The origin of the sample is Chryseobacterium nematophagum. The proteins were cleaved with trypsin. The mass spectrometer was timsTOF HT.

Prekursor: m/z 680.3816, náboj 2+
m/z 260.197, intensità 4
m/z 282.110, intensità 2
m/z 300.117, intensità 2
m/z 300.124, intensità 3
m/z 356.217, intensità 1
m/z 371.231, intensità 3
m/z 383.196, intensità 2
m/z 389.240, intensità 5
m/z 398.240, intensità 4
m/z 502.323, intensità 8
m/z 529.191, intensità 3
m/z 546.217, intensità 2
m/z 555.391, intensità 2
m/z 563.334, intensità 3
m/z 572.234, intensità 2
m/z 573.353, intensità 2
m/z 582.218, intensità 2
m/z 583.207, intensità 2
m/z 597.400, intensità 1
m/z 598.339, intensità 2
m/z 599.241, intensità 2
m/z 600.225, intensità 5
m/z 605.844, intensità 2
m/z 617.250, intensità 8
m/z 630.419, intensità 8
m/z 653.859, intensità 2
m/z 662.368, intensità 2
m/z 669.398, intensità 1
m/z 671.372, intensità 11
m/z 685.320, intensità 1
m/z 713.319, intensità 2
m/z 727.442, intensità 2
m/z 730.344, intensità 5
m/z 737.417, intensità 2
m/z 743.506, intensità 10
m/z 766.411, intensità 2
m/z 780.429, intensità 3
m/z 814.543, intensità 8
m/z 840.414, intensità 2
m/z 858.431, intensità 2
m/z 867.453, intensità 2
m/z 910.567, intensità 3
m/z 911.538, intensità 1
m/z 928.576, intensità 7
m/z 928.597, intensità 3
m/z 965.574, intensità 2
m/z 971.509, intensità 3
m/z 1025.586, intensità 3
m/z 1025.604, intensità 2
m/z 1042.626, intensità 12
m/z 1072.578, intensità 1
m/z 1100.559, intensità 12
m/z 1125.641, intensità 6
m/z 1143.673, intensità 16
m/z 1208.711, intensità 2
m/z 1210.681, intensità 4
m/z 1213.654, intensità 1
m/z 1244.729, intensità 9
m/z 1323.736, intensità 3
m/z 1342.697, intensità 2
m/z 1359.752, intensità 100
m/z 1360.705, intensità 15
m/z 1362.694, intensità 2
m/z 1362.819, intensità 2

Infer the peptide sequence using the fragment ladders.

Given a precursor m/z of 680.3816 and a charge of 2+, the neutral mass equals 1358.749 Da.

y ions, from the C-terminus, starting at water plus a proton (19.018):
y2 260.197: +241.179 = possibly K + L/I
y3 389.240: +129.043 = E
y4 502.323: +113.083 = L/I
y5 630.419: +128.096 = K
y6 743.506: +113.087 = L/I
y7 814.543: +71.037 = A
y8 928.576: +114.033 = N
y9 1042.626: +114.050 = N
y10 1143.673: +101.047 = T
y11 1244.729: +101.056 = T
The last y ion falls 115.03 short of MH+, which corresponds to D

b-ion series, N-terminus onward, starting at 1.007 (a proton):
b ion 546.217: +545.210 = residues not identified by this step
b ion 617.250: +71.033 = A
b ion 730.344: +113.094 = L/I
b ion 858.431: +128.087 = K
b ion 971.509: +113.078 = L/I
b ion 1100.559: +129.050 = E
b ion 1213.654: +113.095 = L/I
From the last b ion to the whole peptide (MH+, less water): 128.09 = K

The peptide in the match is DTTNNALKIEIK, at 1358.741 Da by calculation. Telling L from I takes more than these masses.

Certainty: almost certain, 99%
Ions assigned: [(260.20, "y2"), (300.12, "b3-H2O"), (356.22, "int. IEI"), (371.23, "y3-H2O"), (389.24, "y3"), (502.32, "y4"), (529.19, "b5-NH3"), (546.22, "b5"), (563.33, "y10-H2O++"), (599.24, "b6-H2O"), (600.23, "b6-NH3"), (617.25, "b6"), (630.42, "y5"), (671.37, "p-H2O++"), (713.32, "b7-NH3"), (730.34, "b7"), (743.51, "y6"), (814.54, "y7"), (840.41, "b8-H2O"), (858.43, "b8"), (910.57, "y8-H2O"), (928.58, "y8"), (971.51, "b9"), (1025.60, "y9-NH3"), (1042.63, "y9"), (1100.56, "b10"), (1143.67, "y10"), (1213.65, "b11"), (1244.73, "y11"), (1359.75, "p")]